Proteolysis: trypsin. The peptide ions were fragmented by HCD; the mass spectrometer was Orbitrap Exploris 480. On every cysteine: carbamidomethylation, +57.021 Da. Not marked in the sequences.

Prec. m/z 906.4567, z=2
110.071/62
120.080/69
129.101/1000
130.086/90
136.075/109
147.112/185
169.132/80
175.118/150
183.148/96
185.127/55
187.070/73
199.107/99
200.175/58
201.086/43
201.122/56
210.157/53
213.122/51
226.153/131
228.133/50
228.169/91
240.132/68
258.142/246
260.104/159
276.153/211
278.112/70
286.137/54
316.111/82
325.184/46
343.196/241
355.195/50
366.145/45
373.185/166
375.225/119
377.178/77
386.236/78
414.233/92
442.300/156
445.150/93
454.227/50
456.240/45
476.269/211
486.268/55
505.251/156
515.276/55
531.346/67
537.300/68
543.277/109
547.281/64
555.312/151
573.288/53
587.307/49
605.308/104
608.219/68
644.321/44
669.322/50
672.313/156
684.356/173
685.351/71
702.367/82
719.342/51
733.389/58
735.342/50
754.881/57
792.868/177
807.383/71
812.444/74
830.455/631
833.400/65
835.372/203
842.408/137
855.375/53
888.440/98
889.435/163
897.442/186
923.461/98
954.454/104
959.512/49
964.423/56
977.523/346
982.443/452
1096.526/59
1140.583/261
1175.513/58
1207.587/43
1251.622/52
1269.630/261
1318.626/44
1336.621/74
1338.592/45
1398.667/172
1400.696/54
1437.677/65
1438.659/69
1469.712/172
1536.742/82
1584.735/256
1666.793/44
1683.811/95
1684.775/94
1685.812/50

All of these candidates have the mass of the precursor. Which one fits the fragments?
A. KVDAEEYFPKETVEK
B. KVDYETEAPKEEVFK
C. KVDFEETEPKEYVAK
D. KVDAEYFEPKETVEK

Answer: A, KVDAEEYFPKETVEK.

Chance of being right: 99%
Peak labels: 147.112 is y1; 276.153 is y2; 375.225 is y3; 476.269 is y4; 605.308 is y5; 830.455 is y7; 977.523 is y8; 1140.583 is y9; 1269.630 is y10; 1398.667 is y11; 1469.712 is y12; 1584.735 is y13; 792.868 is y13++; 1683.811 is y14; 842.408 is y14++; 228.169 is b2; 343.196 is b3; 414.233 is b4; 543.277 is b5; 672.313 is b6; 835.372 is b7; 982.443 is b8; 1207.587 is b10; 1336.621 is b11; 1437.677 is b12; 719.342 is b12++; 1536.742 is b13; 833.400 is b14++; 129.101 is y1-H2O; 130.086 is y1-NH3; 258.142 is y2-H2O; 587.307 is y5-H2O; 812.444 is y7-H2O; 959.512 is y8-H2O; 1251.622 is y10-H2O; 1666.793 is y14-NH3; 210.157 is b2-H2O; 325.184 is b3-H2O; 964.423 is b8-H2O; 1318.626 is b11-H2O; 200.175 is a2; 386.236 is a4; 515.276 is a5; 644.321 is a6; 807.383 is a7; 954.454 is a8; 897.442 is p-H2O++; 187.070 is internal DA; 201.086 is internal AE; 201.122 is internal TV; 226.153 is internal PK; 286.137 is internal VDA; 316.111 is internal DAE; 355.195 is internal PKE; 445.150 is internal DAEE; 456.240 is internal PKET; 555.312 is internal PKETV; 684.356 is internal PKETVE; 120.080 is imm F; 136.075 is imm Y